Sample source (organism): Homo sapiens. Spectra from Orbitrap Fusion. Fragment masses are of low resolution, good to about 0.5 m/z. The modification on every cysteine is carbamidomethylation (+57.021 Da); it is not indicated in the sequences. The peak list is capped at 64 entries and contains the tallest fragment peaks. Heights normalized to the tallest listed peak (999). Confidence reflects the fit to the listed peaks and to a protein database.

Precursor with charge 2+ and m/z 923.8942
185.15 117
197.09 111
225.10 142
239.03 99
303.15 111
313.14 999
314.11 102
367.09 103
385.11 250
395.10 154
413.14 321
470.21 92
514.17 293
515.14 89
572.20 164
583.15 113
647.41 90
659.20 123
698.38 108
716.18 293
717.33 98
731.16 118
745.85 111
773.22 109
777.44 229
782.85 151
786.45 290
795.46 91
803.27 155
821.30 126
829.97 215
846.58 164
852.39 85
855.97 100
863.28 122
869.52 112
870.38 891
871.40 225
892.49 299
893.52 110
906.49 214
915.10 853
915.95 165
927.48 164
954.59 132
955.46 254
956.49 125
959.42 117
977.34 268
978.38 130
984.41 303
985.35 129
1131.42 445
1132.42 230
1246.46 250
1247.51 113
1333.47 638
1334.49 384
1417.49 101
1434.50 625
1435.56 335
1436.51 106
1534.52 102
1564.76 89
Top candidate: STSHTSDFNPNSGSDQR(+10) 99%
Formula: C66[13C]6H109N21[15N]4O32
Calculated mass: 1845.7753 Da
Share of listed intensity explained: 73%
Cleavages seen: 14 of 16
Protein match: Ataxin-2 (ATXN2, Q99700)
Protein positions: 528-544
Species: Homo sapiens
Order not fixed by the main ion series: S1-T2, S14-D15
Fragment annotation:
y2	313.14
y8	870.38
prec-H2O²⁺	915.10
y12	1333.47
y13	1434.50
y10	1131.42
y12 M+1	1334.49
y13 M+1	1435.56
b4	413.14
y9	984.41
b5	514.17
b7	716.18
y14²⁺	786.45
b9	977.34
a4	385.11
y11	1246.46
y10 M+1	1132.42
y14-H2O²⁺	777.44
y8 M+1	871.40
y15²⁺	829.97
y5	572.20
b4-H2O	395.10
b9 M+1	978.38
y9 M+1	985.35
y6	659.20
b8	863.28
y1	185.15
b9-H2O	959.42
y11 M+1	1247.51
b6-H2O	583.15
y7	773.22
b15	1534.52
y13-NH3	1417.49
b7 M+1	717.33
y4	515.14